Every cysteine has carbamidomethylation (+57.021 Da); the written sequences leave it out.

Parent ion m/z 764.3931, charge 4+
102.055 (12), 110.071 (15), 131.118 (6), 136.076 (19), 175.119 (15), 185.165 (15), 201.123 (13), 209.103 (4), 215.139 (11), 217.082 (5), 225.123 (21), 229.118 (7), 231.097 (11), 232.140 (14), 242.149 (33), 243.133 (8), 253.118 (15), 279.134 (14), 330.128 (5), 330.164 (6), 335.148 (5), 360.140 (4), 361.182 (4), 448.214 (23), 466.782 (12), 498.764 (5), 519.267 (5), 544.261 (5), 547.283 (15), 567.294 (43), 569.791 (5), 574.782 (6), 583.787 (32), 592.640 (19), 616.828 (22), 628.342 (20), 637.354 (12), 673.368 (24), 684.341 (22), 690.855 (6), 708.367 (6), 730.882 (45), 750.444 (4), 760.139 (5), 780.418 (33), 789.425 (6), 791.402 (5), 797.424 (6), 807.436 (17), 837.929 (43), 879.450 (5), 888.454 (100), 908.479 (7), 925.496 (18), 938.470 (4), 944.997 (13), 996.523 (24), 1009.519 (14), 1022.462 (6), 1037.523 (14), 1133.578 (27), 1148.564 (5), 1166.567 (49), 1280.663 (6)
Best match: LQVEHTVTEEITDVDLVHAQIHVSEGR (confident)
Molecular formula: C131H212N38O46 | Monoisotopic mass: 3053.5418 Da | Precursor error: +0.5 ppm | Intensity explained: 83% | Bonds covered: 21 of 26 | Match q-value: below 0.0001 | Neutral mass: 3053.543 Da | Order not fixed by the main ion series: L1-Q2, V3-T6, A19-Q20
Fragment ions: 175.12 (y1); 232.14 (y2); 361.18 (y3); 448.21 (y4); 547.28 (y5); 684.34 (y6); 797.42 (y7); 996.52 (y9); 498.76 (y9^2+); 1133.58 (y10); 567.29 (y10^2+); 616.83 (y11^2+); 673.37 (y12^2+); 730.88 (y13^2+); 780.42 (y14^2+); 837.93 (y15^2+); 888.45 (y16^2+); 592.64 (y16^3+); 945.00 (y17^2+); 1009.52 (y18^2+); 938.47 (y25^3+); 242.15 (b2); 708.37 (b6); 807.44 (b7); 908.48 (b8); 1037.52 (b9); 519.27 (b9^2+); 1166.57 (b10); 583.79 (b10^2+); 690.86 (b12^2+); 879.45 (y16-H2O^2+); 225.12 (b2-NH3); 789.43 (b7-H2O); 1148.56 (b10-H2O); 574.78 (b10-H2O^2+); 760.14 (prec-NH3^4+); 201.12 (int TV); 209.10 (int HA); 215.14 (int IT); 217.08 (int TD); 229.12 (int VE); 231.10 (int TE); 243.13 (int EI); 330.13 (int DVD); 330.16 (int VTE); 360.14 (int TEE); 102.06 (imm E); 110.07 (imm H)

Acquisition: Sample: Mus musculus. Experimental condition: material: brain lysate; extract: RNA pulldown eluate (biotin elution). The digest was prepared with trypsin. Note that the instrument was Q Exactive HF.